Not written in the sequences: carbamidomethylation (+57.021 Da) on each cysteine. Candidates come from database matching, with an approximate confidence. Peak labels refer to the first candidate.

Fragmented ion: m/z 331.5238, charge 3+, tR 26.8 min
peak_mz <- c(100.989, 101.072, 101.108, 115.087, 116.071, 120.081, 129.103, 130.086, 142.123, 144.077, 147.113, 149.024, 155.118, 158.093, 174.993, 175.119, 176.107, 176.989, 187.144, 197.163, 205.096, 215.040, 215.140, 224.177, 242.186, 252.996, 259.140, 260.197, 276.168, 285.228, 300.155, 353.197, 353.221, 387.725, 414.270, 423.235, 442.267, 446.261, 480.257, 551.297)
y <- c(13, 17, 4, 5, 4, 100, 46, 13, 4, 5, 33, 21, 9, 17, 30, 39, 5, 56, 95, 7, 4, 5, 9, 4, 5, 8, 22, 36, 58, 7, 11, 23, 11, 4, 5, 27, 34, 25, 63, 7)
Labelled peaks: 175.12 is y1 +R, 276.17 is y2 +T, 423.24 is y3 +F, 480.26 is y4 +G, 551.30 is y5 +A, 242.19 is b2 +KL, 442.27 is b4 +EA, 158.09 is y1-NH3, 259.14 is y2-NH3, 224.18 is b2-H2O, 353.22 is b3-H2O, 101.11 is a1, 414.27 is a4, 205.10 is GF internal, 120.08 is imm. F
Rank 1: KLEAAGFTR, probability 0.99
Mods: none
Elemental formula: C44H73N13O13
Precursor error: +4.5 ppm
Intensity explained: 45%
Bonds covered: 6 of 8
Measured neutral mass: 991.550 Da

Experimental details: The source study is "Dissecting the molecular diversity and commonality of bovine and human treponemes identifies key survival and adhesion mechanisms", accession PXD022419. Cleaved with trypsin. The instrument used was Q Exactive.